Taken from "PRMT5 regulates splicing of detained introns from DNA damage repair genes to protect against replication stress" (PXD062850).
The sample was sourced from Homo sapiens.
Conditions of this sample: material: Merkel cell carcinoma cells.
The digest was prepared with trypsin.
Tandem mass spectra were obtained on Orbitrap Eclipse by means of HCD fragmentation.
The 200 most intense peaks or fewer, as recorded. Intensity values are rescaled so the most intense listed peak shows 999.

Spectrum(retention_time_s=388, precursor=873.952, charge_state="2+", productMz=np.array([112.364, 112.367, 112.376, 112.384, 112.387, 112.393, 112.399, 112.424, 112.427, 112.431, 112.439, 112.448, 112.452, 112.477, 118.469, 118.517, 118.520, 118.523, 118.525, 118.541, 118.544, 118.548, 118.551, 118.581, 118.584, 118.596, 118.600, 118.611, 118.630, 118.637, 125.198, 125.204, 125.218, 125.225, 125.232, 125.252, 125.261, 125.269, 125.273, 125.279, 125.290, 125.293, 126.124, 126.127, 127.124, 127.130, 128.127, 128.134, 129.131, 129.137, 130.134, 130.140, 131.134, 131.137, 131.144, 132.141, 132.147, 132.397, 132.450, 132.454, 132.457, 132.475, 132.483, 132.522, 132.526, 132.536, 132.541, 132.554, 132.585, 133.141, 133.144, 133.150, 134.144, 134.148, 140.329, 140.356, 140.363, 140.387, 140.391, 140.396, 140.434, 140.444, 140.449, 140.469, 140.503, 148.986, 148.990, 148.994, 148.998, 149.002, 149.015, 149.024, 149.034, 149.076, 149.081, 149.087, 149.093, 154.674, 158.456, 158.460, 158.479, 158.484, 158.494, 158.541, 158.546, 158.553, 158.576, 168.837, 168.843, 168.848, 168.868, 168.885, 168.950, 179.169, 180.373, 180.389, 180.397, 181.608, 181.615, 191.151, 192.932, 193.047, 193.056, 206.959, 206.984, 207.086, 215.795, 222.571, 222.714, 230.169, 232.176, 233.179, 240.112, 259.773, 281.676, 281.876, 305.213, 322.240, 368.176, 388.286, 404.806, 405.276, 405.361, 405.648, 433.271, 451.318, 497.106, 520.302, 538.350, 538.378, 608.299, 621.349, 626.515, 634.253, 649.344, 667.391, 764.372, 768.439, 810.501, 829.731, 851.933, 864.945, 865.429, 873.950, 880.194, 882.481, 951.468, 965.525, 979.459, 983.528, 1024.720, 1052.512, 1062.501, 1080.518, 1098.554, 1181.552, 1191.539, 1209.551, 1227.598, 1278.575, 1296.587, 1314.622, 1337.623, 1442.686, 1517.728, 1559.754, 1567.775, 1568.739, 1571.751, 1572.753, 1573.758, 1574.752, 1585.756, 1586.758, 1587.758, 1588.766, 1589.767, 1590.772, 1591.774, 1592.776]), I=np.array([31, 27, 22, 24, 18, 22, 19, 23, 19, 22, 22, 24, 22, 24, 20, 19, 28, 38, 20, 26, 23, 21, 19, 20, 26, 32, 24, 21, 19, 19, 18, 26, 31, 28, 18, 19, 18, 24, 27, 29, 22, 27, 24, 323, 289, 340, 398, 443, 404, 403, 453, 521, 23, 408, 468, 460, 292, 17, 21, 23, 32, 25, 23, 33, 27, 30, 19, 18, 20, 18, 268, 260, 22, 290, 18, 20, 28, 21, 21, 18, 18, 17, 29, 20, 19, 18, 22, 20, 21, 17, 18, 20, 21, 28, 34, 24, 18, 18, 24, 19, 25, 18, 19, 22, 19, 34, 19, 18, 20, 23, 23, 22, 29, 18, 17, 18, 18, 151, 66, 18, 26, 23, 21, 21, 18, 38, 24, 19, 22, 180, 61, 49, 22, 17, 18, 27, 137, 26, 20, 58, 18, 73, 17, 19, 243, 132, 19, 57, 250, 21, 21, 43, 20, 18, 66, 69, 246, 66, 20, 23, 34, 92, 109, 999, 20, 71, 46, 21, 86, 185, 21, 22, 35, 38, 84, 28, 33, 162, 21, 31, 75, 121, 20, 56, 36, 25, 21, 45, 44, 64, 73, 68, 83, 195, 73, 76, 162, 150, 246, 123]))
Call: [TMTpro]-QSEDTNTESK[TMTpro]
P(correct): 0.99
Alternatives: -
PTMs: a TMTpro tag on the N-terminus and a TMTpro tag on K10 | Molecular formula: C59[13C]14H121N15[15N]4O29 | Theoretical neutral mass: 1745.8929 Da | Explained intensity: 66% | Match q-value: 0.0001 | Species: Homo sapiens | Neutral mass: 1745.889 Da | Stretches of unproven order: none
Identified fragments:
126.124: tag reporter
126.127: tag reporter
127.124: tag reporter
127.130: tag reporter
128.127: tag reporter
128.134: tag reporter
129.131: tag reporter
129.137: tag reporter
130.134: tag reporter
130.140: tag reporter
131.134: tag reporter
131.137: tag reporter
131.144: tag reporter
132.141: tag reporter
132.147: tag reporter
133.141: tag reporter
133.144: tag reporter
133.150: tag reporter
134.144: tag reporter
134.148: tag reporter
305.213: intact tag
405.276: a1
433.271: b1
451.318: y1
520.302: b2
538.350: y2
621.349: a3
649.344: b3
667.391: y3
764.372: b4
768.439: y4
864.945: precursor-H2O^2
873.950: precursor^2
882.481: y5
951.468: a6
965.525: y6-H2O
979.459: b6
983.528: y6
1052.512: a7
1062.501: b7-H2O
1080.518: b7
1098.554: y7
1181.552: a8
1191.539: b8-H2O
1209.551: b8
1227.598: y8
1278.575: b9-H2O
1296.587: b9
1314.622: y9